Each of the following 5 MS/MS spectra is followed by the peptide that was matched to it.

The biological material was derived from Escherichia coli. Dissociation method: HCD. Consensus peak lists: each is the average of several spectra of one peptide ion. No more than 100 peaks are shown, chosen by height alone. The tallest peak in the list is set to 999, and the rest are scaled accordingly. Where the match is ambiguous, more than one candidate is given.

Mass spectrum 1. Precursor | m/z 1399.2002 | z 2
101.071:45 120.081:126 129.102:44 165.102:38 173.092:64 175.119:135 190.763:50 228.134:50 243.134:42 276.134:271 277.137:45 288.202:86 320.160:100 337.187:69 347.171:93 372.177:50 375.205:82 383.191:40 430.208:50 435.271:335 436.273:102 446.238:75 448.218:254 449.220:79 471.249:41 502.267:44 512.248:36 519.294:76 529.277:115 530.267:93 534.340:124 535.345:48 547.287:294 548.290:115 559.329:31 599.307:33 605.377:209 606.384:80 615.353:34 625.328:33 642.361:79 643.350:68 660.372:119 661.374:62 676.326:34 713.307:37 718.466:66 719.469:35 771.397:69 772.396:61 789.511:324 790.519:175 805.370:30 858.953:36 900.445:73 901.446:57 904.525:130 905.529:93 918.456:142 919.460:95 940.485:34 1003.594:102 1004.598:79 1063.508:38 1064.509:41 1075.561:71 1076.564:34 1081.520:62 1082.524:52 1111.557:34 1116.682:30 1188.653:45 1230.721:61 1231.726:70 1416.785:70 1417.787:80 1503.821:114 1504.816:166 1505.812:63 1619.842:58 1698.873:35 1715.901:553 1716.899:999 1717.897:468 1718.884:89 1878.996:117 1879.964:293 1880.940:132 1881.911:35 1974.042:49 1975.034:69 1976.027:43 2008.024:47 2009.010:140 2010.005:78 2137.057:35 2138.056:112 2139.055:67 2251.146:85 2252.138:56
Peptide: TAFQVLEEYPDSGEN[Deamidated]IVDALAVFLR
Posterior probability: 0.99
Elemental formula: C127H193N29O42
Theoretical neutral mass: 2796.3858 Da
Explained peaks:
1716.899: y16
1717.897: y16 iso1
435.271: y3
789.511: y7
547.287: b5
1879.964: y17
276.134: int FQ
448.218: b4
605.377: y5
790.519: y7 iso1
1504.816: y14
918.456: b8
2009.010: y18
175.119: y1
1880.940: y17 iso1
904.525: y8
120.081: F immonium
534.340: y4
660.372: b6
548.290: b5 iso1
529.277: b5-H2O
2138.056: y19
1003.594: y9
436.273: y3 iso1
320.160: b3
919.460: b8 iso1
905.529: y8 iso1
347.171: int AFQ
530.267: b5-NH3
1718.884: y16 iso2
288.202: y2
2251.146: y20
375.205: int FQV
606.384: y5 iso1
1417.787: y13
449.220: b4 iso1
642.361: b6-H2O
1004.598: y9 iso1
2010.005: y18 iso1
519.294: a5
446.238: int AFQV
900.445: b8-H2O
1231.726: y11
771.397: b7-H2O
643.350: b6-NH3
2139.055: y19 iso1
718.466: y6
173.092: b2
1505.812: y14 iso1
1081.520: b9
661.374: b6 iso1
772.396: b7-H2O iso1
1619.842: y15
901.446: b8-H2O iso1
2252.138: y20 iso1
1082.524: b9 iso1
372.177: int LEE
430.208: b4-H2O
228.134: int QV
535.345: y4 iso1
101.071: Q immonium
277.137: int FQ iso1
243.134: int LE
471.249: int VLEE
1064.509: b9-NH3
1063.508: b9-H2O
858.953: y16++
719.469: y6 iso1
1698.873: y16-H2O
940.485: y17++
1116.682: y10

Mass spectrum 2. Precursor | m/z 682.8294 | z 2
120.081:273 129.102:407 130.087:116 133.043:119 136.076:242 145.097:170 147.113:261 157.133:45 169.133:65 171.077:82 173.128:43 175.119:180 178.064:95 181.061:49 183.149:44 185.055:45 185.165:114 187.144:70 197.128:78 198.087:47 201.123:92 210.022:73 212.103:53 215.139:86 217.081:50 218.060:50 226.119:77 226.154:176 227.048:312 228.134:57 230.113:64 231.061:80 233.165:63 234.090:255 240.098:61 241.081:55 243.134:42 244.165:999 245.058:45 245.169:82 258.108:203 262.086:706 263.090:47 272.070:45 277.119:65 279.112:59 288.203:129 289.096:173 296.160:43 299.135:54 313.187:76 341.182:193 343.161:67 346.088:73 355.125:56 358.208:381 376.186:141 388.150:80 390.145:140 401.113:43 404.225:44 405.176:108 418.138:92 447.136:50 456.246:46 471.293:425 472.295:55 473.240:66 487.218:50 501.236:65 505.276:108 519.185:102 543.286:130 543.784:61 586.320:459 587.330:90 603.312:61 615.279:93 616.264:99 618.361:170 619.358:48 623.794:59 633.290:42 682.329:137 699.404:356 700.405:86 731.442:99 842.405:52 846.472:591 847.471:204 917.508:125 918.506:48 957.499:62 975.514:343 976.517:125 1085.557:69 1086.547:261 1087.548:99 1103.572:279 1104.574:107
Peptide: TC[Carbamidomethyl]QEFIDLNPK
Posterior probability: 0.99
Elemental formula: C59H93N15O20S
Theoretical neutral mass: 1363.6442 Da
Protein: Acid stress chaperone HdeB (hdeB, P0AET2)
Explained peaks:
244.165: y2
262.086: b2
846.472: y7
586.320: y5
471.293: y4
129.102: y1-H2O
358.208: y3
699.404: y6
975.514: y8
1103.572: y9
120.081: F immonium
147.113: y1
1086.547: y9-NH3
234.090: a2
847.471: y7 iso1
258.108: int QE
341.182: y3-NH3
226.154: y2-H2O
289.096: int C[Carbamidomethyl]Q
376.186: int FID
390.145: b3
543.286: y9-H2O++
976.517: y8 iso1
133.043: C(cam) immonium
130.087: y1-NH3
405.176: int QEF
1104.574: y9 iso1
519.185: b4
1087.548: y9-NH3 iso1
418.138: int C[Carbamidomethyl]QE
587.330: y5 iso1
700.405: y6 iso1
245.169: y2 iso1
1085.557: y9-H2O
343.161: int DLN
277.119: int EF
230.113: int QE-CO
957.499: y8-H2O
240.098: int QE-H2O
543.784: y9-H2O++ iso1
623.794: y10-NH3++
228.134: int LN
472.295: y4 iso1
212.103: int NP
263.090: b2 iso1
456.246: int IDLN

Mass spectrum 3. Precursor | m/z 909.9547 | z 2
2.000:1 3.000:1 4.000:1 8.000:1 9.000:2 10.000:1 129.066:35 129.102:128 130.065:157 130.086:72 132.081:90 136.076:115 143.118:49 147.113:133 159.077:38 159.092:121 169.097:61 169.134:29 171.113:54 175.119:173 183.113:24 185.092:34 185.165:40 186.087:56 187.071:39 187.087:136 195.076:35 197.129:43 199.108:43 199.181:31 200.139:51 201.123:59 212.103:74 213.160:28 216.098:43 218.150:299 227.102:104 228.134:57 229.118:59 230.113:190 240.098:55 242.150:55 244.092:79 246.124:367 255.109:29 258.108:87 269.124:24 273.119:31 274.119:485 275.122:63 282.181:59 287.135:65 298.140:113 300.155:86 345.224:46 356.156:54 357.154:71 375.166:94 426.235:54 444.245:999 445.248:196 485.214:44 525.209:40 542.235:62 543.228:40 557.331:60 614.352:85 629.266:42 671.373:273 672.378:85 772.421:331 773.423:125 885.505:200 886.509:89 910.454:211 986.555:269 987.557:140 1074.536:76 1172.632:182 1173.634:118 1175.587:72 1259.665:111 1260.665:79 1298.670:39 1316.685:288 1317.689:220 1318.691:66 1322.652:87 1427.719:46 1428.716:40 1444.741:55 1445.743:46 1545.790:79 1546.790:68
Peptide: SWTQGSWTLTGGLPEAK
Posterior probability: 0.99
Elemental formula: C82H123N21O26
Theoretical neutral mass: 1817.8948 Da
Protein: Carbamoyl phosphate synthase small chain (carA, P0A6F1)
Explained peaks:
444.245: y4
274.119: b2
246.124: a2
772.421: y8
218.150: y2
1316.685: y13
671.373: y7
986.555: y10
1317.689: y13 iso1
885.505: y9
445.248: y4 iso1
230.113: int TQ
1172.632: y11
987.557: y10 iso1
147.113: y1
129.102: y1-H2O
773.423: y8 iso1
159.092: W immonium
1173.634: y11 iso1
298.140: int PEA
1259.665: y12
227.102: int PE
375.166: b3
886.509: y9 iso1
672.378: y7 iso1
614.352: y6
1545.790: y15
1260.665: y12 iso1
212.103: int TQ-H2O
130.086: y1-NH3
357.154: b3-H2O
1546.790: y15 iso1
1318.691: y13 iso2
287.135: int TQG
275.122: b2 iso1
542.235: b5-H2O
557.331: y5
201.123: y2-NH3
228.134: int GGL
186.087: int QG
1444.741: y14
426.235: y4-H2O
171.113: int GL
200.139: y2-H2O
143.118: int GL-CO
1427.719: y14-NH3
1445.743: y14 iso1
485.214: b4-H2O
216.098: int TGG
199.108: int PE-CO
629.266: b6-H2O
1428.716: y14-NH3 iso1
1298.670: y13-H2O
159.077: int TG
273.119: int QGS
255.109: int QGS-H2O
269.124: int TQG-H2O

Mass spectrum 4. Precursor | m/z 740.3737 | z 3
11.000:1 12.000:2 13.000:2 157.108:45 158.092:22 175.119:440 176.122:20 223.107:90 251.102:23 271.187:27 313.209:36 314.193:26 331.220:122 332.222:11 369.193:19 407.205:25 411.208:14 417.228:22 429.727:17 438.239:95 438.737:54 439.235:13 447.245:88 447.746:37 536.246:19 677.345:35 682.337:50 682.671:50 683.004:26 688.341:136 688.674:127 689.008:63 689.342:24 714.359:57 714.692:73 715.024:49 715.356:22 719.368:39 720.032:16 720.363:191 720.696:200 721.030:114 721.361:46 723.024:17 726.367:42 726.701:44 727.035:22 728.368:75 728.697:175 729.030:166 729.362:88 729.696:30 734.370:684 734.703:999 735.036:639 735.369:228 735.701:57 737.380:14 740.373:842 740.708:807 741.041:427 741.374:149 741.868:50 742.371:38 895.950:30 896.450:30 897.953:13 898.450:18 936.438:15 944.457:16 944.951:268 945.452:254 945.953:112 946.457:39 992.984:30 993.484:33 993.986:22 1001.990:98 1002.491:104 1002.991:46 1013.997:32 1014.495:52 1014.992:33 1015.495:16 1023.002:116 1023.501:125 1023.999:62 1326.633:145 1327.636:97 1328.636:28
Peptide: SYREQITYVADRPGHDRR
Posterior probability: 0.90
Elemental formula: C94H147N33O30
Theoretical neutral mass: 2218.0992 Da
Protein: dTDP-glucose 4,6-dehydratase 1 (rfbB, P37759)
Explained peaks:
734.703: precursor-H2O+++ iso1
740.373: precursor+++
740.708: precursor+++ iso1
734.370: precursor-H2O+++
735.036: precursor-H2O+++ iso2
175.119: y1
741.041: precursor+++ iso2
944.951: b16++
945.452: b16++ iso1
735.369: precursor-H2O+++ iso3
741.374: precursor+++ iso3
1326.633: b11
1023.501: b17++ iso1
331.220: y2
1023.002: b17++
945.953: b16++ iso2
1327.636: b11 iso1
438.239: y7-H2O++
223.107: a2
447.245: y7++
1023.999: b17++ iso2
438.737: y7-H2O++ iso1
1014.495: b17-NH3++
157.108: y1-H2O
719.368: y6-H2O
946.457: b16++ iso3
447.746: y7++ iso1
313.209: y2-H2O
1014.992: b17-NH3++ iso1
1013.997: b17-H2O++
1328.636: b11 iso2
314.193: y2-NH3
407.205: b3
251.102: b2
158.092: y1-NH3
176.122: y1 iso1
369.193: y6++
536.246: b4
898.450: y15-NH3++
1015.495: b17-NH3++ iso2
936.438: b16-NH3++
737.380: y6
439.235: y7-H2O++ iso2
897.953: y15-H2O++
332.222: y2 iso1

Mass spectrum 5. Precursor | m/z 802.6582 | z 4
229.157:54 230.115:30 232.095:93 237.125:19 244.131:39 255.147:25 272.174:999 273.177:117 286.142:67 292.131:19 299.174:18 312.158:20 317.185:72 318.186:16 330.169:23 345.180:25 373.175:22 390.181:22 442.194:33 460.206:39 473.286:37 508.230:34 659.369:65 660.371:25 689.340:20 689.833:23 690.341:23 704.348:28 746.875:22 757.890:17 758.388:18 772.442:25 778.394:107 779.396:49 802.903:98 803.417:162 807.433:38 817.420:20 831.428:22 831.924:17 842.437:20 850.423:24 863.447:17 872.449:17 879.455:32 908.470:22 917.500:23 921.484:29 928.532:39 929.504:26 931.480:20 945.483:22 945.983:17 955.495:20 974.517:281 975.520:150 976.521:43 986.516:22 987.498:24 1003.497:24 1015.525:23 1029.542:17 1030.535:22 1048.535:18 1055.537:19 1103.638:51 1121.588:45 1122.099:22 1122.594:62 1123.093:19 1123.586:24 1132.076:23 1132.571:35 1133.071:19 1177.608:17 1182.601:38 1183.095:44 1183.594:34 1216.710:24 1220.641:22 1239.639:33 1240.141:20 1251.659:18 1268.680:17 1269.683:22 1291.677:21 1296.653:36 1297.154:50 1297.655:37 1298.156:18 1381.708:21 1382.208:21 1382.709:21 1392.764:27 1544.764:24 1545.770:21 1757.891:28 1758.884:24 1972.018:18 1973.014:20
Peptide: SSGLDLTYQTLNVKNDLSHFPVPFFDPR
Posterior probability: 0.90
Elemental formula: C147H219N37O44
Theoretical neutral mass: 3206.6037 Da
Explained peaks:
272.174: y2
974.517: y8
975.520: y8 iso1
273.177: y2 iso1
778.394: y6
232.095: b3
317.185: a4
286.142: int GLD
1122.594: y9 iso1
779.396: y6 iso1
1121.588: y9
976.521: y8 iso2
460.206: b5
442.194: b5-H2O
230.115: int QT
345.180: b4
255.147: y2-NH3
1123.586: y9 iso2
330.169: int DLT
373.175: int SGLD
908.470: y15++
312.158: int DLT-H2O
292.131: int YQ
1177.608: y20-NH3++
318.186: a4 iso1